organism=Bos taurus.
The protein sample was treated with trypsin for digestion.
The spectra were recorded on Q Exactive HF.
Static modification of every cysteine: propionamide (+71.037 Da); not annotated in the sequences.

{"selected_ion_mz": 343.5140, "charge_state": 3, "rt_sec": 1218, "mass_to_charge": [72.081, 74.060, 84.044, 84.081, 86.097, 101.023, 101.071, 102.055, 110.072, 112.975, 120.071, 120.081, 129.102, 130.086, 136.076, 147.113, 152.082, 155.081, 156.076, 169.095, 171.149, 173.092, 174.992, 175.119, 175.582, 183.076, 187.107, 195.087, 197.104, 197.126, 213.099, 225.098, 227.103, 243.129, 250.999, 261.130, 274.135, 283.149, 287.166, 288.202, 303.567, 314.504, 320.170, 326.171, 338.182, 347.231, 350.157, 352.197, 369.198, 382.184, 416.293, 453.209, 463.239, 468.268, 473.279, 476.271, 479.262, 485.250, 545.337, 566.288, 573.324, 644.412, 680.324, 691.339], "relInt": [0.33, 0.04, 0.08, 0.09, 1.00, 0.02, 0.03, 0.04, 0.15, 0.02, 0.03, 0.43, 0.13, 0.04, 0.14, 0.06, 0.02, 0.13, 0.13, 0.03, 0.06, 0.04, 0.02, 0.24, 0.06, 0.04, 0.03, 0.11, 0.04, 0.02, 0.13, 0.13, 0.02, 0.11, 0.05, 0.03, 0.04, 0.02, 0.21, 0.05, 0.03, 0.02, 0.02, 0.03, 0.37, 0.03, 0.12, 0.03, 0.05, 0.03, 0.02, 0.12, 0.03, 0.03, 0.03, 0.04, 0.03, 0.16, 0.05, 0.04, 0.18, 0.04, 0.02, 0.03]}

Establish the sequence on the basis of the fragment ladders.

Given a precursor m/z of 343.5140 and a charge of 3+, the neutral mass equals 1027.520 Da.

y fragments, read from the C-terminus, starting with one water and one proton (19.018):
y1 156.076: +137.058 = H
y2 213.099: +57.023 = G
y3 350.157: +137.058 = H
y4 463.239: +113.082 = L/I
The gap from the last y ion to the whole peptide (MH+) is 565.29, which corresponds to an open gap

b series from the N-terminal end, starting value H+ (1.007):
b2 225.098: +224.091 = a gap that fits H + S (order open)
b3 338.182: +113.084 = L/I
b4 453.209: +115.027 = D
b5 566.288: +113.079 = L/I

What the steps support is [224.091 Da]LDLLHGH; they leave the rest open. L = Leu or Ile.

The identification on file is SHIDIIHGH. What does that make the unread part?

224.091: SH, 224.091 by calculation
Its calculated mass is 1027.520 Da, and the precursor gives 1027.520.

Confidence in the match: 0.99
Identified fragments:
86.097 L/I immonium
110.072 H immonium
156.076 y1
175.582 y3^2
195.087 y2-H2O
197.104 a2
213.099 y2
225.098 b2
314.504 y8^3
320.170 b3-H2O
338.182 b3
350.157 y3
453.209 b4
463.239 y4
479.262 HIDI internal
566.288 b5